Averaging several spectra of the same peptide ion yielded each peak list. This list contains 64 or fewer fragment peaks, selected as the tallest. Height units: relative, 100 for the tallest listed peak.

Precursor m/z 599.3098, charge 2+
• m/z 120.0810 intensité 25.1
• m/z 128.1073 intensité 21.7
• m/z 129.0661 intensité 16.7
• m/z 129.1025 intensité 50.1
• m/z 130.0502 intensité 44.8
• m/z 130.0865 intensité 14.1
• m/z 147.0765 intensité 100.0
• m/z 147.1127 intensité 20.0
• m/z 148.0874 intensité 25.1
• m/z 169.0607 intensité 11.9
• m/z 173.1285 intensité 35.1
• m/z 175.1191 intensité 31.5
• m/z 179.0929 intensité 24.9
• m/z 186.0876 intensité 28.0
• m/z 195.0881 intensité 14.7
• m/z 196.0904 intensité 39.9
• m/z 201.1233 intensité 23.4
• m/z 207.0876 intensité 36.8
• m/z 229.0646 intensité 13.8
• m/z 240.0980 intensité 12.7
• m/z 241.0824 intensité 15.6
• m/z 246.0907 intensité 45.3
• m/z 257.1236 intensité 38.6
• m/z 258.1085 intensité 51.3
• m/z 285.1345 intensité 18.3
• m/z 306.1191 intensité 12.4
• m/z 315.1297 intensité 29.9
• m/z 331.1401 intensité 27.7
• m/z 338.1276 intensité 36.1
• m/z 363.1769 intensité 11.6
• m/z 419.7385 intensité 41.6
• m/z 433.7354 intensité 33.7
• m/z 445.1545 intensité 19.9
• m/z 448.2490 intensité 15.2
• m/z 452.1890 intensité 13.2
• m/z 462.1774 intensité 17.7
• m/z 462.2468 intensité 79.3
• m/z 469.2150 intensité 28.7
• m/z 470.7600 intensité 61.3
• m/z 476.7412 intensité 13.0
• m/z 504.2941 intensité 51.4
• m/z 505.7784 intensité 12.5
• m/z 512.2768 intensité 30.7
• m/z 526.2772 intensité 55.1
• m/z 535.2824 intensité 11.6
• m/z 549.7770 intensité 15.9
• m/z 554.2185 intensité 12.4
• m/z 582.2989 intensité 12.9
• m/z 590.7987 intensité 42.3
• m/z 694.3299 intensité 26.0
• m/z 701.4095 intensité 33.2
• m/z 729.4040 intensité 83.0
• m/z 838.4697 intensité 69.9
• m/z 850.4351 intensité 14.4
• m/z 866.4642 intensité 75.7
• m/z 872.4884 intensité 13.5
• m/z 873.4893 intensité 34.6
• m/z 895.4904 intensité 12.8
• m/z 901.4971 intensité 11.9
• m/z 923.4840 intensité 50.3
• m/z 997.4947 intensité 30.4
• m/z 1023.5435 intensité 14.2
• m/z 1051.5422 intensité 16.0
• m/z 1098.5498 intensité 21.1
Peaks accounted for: 120.0810 (imm F); 129.0661 (y1-H2O); 130.0502 (y1-NH3); 147.0765 (y1); 173.1285 (a2); 186.0876 (int(GQ)); 195.0881 (int(HG)); 201.1233 (b2); 257.1236 (y2-H2O); 258.1085 (y2-NH3); 315.1297 (y3-NH3); 363.1769 (int(PQH)); 433.7354 (b7^2); 452.1890 (y4-NH3); 462.2468 (b8^2); 469.2150 (y4); 504.2941 (b4); 526.2772 (b9^2); 549.7770 (y9^2); 590.7987 (p-NH3^2); 694.3299 (y6); 701.4095 (a6); 729.4040 (b6); 838.4697 (a7); 850.4351 (y7); 866.4642 (b7); 895.4904 (a8); 923.4840 (b8); 997.4947 (y8); 1023.5435 (a9); 1051.5422 (b9); 1098.5498 (y9)
Interpretation: VTFRPQHGQQ
Probability: 99%
Also possible: none
Formula: C52H80N18O15
Explained intensity: 61%
Protein: Exodeoxyribonuclease 7 large subunit (xseA, P04994)
Protein positions: 70-79
Protein's organism: Escherichia coli

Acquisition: This one is from Escherichia coli. The spectra were recorded with HCD fragmentation.